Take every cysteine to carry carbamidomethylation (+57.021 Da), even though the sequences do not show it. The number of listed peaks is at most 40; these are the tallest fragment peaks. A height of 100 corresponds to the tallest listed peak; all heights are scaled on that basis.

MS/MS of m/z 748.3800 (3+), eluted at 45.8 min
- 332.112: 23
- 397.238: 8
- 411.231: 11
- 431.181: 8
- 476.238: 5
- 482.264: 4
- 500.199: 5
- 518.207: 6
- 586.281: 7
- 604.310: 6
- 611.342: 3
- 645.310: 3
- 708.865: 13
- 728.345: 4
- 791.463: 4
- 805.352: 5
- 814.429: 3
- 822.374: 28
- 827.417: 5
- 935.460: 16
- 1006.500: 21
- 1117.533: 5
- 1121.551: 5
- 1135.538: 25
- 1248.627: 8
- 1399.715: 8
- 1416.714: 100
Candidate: DTDVSPIVPALEAIW[Dioxidation]QNSAGK
How sure: 90%
Alternative assignments: -
Modified residues: dioxidation on W15
Error: +2.9 ppm
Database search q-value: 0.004
Precursor neutral mass: 2242.118 Da
Order taken from the database: D1-D3, P6-I7, P9-A10, N17-K21
Matched peaks:
- 332.112: 23 b3
- 397.238: 8 unknown
- 411.231: 11 unknown
- 431.181: 8 b4
- 476.238: 5 y5
- 482.264: 4 PALEA internal
- 500.199: 5 b5-H2O
- 518.207: 6 b5
- 586.281: 7 unknown
- 604.310: 6 y6
- 611.342: 3 unknown
- 645.310: 3 unknown
- 708.865: 13 y13 2+
- 728.345: 4 b7
- 791.463: 4 unknown
- 805.352: 5 y7-NH3
- 814.429: 3 unknown
- 822.374: 28 y7
- 827.417: 5 b8
- 935.460: 16 y8
- 1006.500: 21 y9
- 1117.533: 5 y10-H2O
- 1121.551: 5 unknown
- 1135.538: 25 y10
- 1248.627: 8 y11
- 1399.715: 8 unknown
- 1416.714: 100 y13

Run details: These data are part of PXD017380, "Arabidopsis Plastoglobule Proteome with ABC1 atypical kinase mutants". The biological material was derived from Arabidopsis thaliana. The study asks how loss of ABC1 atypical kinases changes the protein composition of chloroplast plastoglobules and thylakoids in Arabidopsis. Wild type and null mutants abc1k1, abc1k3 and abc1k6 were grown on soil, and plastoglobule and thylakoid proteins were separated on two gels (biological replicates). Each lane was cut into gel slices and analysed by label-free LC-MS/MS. Sample details: strain: Col-0; time: 2.5 weeks growth; medium: soil, 16 hour photoperiod. Proteolytic enzyme: trypsin. Instrument | Q Exactive.